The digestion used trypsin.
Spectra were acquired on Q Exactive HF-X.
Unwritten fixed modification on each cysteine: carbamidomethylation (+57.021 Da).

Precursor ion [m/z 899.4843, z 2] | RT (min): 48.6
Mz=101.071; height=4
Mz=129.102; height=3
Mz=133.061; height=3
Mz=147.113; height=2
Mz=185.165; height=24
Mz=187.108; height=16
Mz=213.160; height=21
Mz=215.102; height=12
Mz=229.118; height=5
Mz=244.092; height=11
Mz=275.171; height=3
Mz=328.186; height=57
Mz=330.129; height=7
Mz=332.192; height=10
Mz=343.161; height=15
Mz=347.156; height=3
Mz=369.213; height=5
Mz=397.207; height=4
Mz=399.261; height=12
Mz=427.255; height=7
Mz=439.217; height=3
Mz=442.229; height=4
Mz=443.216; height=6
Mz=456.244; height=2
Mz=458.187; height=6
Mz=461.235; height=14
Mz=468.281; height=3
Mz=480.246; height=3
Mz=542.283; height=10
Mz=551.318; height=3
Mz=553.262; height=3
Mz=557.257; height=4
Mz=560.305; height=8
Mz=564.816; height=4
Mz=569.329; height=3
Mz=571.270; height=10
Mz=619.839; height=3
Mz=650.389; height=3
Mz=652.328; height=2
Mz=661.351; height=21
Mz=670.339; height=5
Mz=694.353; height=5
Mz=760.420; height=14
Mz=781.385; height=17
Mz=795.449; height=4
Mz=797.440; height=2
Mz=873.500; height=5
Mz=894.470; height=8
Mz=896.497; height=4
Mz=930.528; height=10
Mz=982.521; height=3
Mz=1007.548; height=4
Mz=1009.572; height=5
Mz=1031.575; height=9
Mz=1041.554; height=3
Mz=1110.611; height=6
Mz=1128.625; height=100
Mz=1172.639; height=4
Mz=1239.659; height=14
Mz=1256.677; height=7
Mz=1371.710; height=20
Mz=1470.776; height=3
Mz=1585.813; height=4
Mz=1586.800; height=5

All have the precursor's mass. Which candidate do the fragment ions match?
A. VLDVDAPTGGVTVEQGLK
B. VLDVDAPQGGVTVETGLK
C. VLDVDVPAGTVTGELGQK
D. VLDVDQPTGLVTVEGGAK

Candidate D: VLDVDQPTGLVTVEGGAK. Ion types: b and y; matched: 11 for A, 9 for B, 11 for C and 21 for D.

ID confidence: secure, 99%
Annotation: Imm-Q = 101.071 | y1-H2O = 129.102 | y1 = 147.113 | a2 = 185.165 | internal-DV-CO = 187.108 | b2 = 213.160 | internal-DV = 215.102 | internal-LD = 229.118 | internal-DQ = 244.092 | y3 = 275.171 | b3 = 328.186 | internal-DVD = 330.129 | y4 = 332.192 | internal-VDQ = 343.161 | internal-PTGL = 369.213 | a4 = 399.261 | b4 = 427.255 | internal-LDVD = 443.216 | internal-DVDQ = 458.187 | y5 = 461.235 | internal-PTGLV = 468.281 | b5 = 542.283 | y6 = 560.305 | y12^2 = 564.816 | internal-PTGLVT = 569.329 | y13-H2O^2 = 619.839 | b6-H2O = 652.328 | y7 = 661.351 | b6 = 670.339 | y8 = 760.420 | y9 = 873.500 | y10 = 930.528 | y11 = 1031.575 | y12-H2O = 1110.611 | y12 = 1128.625 | y13-NH3 = 1239.659 | y13 = 1256.677 | y14 = 1371.710 | y15 = 1470.776 | y16 = 1585.813